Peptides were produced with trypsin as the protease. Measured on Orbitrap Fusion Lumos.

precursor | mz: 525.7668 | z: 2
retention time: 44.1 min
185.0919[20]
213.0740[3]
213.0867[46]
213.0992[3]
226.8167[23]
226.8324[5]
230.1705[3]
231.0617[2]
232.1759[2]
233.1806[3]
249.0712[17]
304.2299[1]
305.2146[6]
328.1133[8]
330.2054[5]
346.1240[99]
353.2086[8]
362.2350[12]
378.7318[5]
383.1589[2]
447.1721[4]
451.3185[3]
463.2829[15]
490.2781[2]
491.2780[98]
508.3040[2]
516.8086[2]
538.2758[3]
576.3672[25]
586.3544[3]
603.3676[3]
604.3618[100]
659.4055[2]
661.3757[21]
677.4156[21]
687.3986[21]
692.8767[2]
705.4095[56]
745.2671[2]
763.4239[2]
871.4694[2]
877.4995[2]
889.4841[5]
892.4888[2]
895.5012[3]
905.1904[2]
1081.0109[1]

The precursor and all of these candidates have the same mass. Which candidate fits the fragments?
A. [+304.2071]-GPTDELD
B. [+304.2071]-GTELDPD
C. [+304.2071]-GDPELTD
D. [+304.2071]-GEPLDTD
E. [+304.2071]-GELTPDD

Answer: E

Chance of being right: 98%
Peak identities: 185.0919 is int PD-CO; 213.0867 is int PD; 231.0617 is y2-H2O; 249.0712 is y2; 305.2146 is intact tag; 328.1133 is y3-H2O; 346.1240 is y3; 362.2350 is b1; 447.1721 is y4; 463.2829 is a2; 491.2780 is b2; 576.3672 is a3; 586.3544 is b3-H2O; 604.3618 is b3; 677.4156 is a4; 687.3986 is b4-H2O; 705.4095 is b4